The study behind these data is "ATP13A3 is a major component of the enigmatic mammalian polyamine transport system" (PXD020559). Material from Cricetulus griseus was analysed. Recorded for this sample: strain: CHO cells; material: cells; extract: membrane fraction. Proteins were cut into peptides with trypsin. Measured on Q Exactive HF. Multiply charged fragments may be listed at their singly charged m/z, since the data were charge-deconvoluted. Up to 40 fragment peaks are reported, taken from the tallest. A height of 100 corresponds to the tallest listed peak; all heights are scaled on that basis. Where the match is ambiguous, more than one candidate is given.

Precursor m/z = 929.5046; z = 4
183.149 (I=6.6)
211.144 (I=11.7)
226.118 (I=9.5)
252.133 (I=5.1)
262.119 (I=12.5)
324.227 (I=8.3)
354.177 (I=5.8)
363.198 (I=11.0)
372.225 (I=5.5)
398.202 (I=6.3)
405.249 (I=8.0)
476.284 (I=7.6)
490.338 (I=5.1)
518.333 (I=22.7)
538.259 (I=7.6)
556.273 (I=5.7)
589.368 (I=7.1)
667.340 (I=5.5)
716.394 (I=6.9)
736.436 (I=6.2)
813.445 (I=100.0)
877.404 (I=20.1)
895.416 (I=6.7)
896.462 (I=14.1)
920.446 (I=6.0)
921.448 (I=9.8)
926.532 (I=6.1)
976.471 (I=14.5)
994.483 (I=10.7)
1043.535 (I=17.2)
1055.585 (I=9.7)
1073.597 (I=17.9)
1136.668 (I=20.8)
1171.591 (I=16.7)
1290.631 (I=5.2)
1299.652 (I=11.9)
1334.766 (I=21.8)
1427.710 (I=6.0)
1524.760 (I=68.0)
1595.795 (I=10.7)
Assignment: ASPATQPPPLLPPSATGPDATVVGSAPTPLLPPSATAAAK (about even, 60%); or anything else (about even, 40%)
Neutral mass: 3713.989 Da
Fragment ions:
324.227  int. PLL
398.202  int. PATQ
405.249  int. PPPL
518.333  int. PPPLL
538.259  b6-18
556.273  b6
716.394  y8
813.445  y9
926.532  y10
1055.585  b11-18
1073.597  b11
1136.668  y12
1334.766  y14